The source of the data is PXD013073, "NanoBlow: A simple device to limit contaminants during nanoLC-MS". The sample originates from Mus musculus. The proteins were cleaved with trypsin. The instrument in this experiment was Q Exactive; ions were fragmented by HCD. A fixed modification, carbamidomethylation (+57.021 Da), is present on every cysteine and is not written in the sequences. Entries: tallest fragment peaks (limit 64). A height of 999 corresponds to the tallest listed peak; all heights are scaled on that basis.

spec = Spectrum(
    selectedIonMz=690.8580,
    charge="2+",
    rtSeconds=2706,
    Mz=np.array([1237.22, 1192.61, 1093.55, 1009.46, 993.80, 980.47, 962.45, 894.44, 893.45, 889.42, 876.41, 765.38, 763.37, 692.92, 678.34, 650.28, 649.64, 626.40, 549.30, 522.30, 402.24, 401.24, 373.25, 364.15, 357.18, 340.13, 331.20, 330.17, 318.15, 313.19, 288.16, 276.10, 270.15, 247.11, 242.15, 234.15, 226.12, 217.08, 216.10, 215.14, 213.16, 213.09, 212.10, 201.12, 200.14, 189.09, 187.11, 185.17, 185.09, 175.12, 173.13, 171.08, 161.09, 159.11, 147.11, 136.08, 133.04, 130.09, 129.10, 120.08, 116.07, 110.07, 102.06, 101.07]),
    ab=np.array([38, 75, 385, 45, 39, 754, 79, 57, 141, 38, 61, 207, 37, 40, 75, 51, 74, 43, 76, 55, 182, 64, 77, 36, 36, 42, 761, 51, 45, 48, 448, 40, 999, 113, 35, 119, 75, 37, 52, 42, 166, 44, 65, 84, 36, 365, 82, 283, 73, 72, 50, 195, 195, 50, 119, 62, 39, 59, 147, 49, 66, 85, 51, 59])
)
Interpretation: TSVISQSEFAPSK - confident, 99%
Calculated monoisotopic mass: 1379.6933 Da | Error: +5.9 ppm | Cleavages seen: 10 of 12 | Protein match: Anillin (Anln, Q8K298) | Position in protein: 786-798 | Organism: Mus musculus | Stretches of unproven order: T1-S2, S5-Q6
Peaks accounted for: 101.07 immonium Q, 102.06 immonium E, 120.08 immonium F, 129.10 y1-18, 130.09 y1-17, 147.11 y1, 159.11 SV-28 internal, 161.09 a2, 171.08 b2-18, 173.13 IS-28 internal, 185.09 PS internal, 185.17 VI-28 internal, 187.11 SV internal, 189.09 b2, 201.12 IS internal, 213.16 VI internal, 216.10 SQ internal, 217.08 SE internal, 234.15 y2, 270.15 b3-18, 288.16 b3, 313.19 y3-18, 331.20 y3, 364.15 SEF internal, 373.25 a4, 401.24 b4, 402.24 y4, 549.30 y5, 678.34 y6, 765.38 y7, 876.41 y8-17, 962.45 b9-17, 980.47 y9, 1093.55 y10, 1192.61 y11